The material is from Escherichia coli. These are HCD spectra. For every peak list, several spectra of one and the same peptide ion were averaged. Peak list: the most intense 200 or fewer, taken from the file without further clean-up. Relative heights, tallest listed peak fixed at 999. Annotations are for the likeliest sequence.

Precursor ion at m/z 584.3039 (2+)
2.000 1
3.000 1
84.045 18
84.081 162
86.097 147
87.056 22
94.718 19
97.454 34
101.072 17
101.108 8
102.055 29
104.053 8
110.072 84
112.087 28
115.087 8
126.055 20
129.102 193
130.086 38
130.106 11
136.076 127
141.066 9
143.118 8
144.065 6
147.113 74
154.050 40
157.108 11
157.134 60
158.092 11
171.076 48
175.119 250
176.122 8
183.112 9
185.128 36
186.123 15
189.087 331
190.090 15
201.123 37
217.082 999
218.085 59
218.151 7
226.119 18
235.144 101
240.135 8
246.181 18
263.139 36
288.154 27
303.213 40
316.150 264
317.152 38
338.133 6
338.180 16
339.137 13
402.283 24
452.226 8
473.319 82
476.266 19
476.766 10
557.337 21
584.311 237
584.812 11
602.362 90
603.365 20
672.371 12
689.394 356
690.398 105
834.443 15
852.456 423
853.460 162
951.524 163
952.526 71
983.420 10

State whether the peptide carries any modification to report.
Negative.

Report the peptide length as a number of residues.
Its length is 10 residues.

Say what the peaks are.
84.045: immonium E-H2O
84.081: immonium K-NH3
101.108: immonium K
102.055: immonium E
112.087: immonium R-NH3
136.076: immonium Y
157.108: y1-H2O
158.092: y1-NH3
175.119: y1
176.122: y1 13C
189.087: a2
190.090: a2 13C
217.082: b2
218.085: b2 13C
235.144: int(VY-CO)
263.139: int(VY)
288.154: a3
303.213: y2
316.150: b3
317.152: b3 13C
402.283: y3
473.319: y4
476.266: y8^2
476.766: y8^2 13C
584.311: p^2
584.812: p^2 13C
602.362: y5
603.365: y5 13C
672.371: y6-NH3
689.394: y6
690.398: y6 13C
834.443: y7-H2O
852.456: y7
853.460: y7 13C
951.524: y8
952.526: y8 13C

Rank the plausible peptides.
SEVYSEAVKR
Probability: 0.99

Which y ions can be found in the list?
y1, y2, y3, y4, y5, y6, y7 and y8.

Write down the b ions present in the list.
b2 and b3.

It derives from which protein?
mRNA interferase toxin RelE (relE, P0C077), residues 84 to 93.